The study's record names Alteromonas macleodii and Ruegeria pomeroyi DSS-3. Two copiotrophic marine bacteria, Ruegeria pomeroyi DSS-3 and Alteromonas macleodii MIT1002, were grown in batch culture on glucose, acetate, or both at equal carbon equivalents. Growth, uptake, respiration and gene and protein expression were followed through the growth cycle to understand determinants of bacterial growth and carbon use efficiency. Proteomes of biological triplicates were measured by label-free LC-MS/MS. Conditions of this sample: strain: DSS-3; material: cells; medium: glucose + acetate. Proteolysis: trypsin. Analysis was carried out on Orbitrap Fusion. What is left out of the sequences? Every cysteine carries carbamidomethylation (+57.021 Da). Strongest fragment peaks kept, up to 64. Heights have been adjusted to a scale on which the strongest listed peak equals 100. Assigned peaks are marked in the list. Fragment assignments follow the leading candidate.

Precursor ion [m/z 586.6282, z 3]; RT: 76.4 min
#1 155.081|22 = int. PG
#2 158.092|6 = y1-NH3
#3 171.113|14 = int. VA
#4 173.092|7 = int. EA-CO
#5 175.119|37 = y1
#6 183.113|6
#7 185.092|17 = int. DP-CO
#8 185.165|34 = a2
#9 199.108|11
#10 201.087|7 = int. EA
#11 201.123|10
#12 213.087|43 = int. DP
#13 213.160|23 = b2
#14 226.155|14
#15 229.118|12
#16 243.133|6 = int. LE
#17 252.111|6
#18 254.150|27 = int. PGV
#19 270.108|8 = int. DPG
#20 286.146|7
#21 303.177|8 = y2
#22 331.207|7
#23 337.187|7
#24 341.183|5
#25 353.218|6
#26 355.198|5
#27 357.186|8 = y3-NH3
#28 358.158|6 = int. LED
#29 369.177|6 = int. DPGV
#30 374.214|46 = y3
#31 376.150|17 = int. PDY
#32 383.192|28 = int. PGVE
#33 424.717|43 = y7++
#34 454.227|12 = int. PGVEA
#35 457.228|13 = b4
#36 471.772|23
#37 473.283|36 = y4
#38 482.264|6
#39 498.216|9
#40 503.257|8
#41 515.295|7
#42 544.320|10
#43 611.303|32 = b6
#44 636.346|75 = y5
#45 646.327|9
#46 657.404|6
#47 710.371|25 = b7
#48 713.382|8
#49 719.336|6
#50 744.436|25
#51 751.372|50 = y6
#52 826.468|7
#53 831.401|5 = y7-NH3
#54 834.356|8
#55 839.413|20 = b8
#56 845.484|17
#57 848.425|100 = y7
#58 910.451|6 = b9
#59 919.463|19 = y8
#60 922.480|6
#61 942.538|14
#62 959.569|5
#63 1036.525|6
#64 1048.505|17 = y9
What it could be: {"VLEDPGVEAPDYVAQR": 0.99}
PTMs: none | Mass error: -0.2 ppm | Measured neutral mass: 1756.863 Da
Likely co-fragmented peptide: LDPTSLQQLR (2+, m/z 585.83): b2 at 229.12, y4 at 544.32, y5 at 657.40, y6 at 744.44, y7 at 845.48, y8 at 942.54